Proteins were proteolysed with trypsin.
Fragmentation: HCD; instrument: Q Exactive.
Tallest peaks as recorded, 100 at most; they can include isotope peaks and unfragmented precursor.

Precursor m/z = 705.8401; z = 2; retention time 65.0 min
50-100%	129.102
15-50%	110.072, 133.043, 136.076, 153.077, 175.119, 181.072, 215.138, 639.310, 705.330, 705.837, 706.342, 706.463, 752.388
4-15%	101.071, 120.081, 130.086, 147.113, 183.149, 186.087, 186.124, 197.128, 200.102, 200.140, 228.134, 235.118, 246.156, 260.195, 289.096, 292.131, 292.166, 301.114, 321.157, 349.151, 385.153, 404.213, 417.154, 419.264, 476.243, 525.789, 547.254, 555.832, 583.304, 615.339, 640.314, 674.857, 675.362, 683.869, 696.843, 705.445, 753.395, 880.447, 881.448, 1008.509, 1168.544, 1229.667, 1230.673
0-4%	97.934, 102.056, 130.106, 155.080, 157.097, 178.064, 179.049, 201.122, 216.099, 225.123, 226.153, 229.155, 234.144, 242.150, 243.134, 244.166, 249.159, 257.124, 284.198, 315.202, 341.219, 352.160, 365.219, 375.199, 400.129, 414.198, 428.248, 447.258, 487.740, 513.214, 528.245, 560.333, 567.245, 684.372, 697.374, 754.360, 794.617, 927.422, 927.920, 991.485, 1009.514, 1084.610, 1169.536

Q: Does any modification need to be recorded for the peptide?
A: Yes (carbamidomethylation on C3).

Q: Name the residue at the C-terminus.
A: That is arginine (R).

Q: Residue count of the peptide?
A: 11 amino acid residues.

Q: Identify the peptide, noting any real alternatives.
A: ELC[+57.0215]QQIYTEAR
Certainty: 99%

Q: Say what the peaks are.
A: 101.071 (Q immonium) | 102.056 (a1) | 133.043 (C(cam) immonium) | 136.076 (Y immonium) | 175.119 (y1) | 215.138 (a2) | 225.123 (b2-H2O) | 243.134 (b2) | 246.156 (y2) | 375.199 (y3) | 385.153 (b3-H2O) | 417.154 (int C[+57.0215]QQ) | 476.243 (y4) | 513.214 (b4-H2O) | 639.310 (y5) | 640.314 (y5 isotope) | 705.837 (precursor++) | 706.342 (precursor++ isotope) | 752.388 (y6) | 753.395 (y6 isotope) | 754.360 (b6-H2O) | 880.447 (y7) | 881.448 (y7 isotope) | 991.485 (y8-NH3) | 1008.509 (y8) | 1009.514 (y8 isotope) | 1168.544 (y9)

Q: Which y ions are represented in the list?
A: y1, y2, y3, y4, y5, y6, y7, y8 and y9.

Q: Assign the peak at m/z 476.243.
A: The identity of the m/z 476.243 peak is y4: the last 4 residues (TEAR), charge 1+.

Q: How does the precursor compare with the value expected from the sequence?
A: With a calculated m/z of 705.8377, the error comes to +3.4 ppm.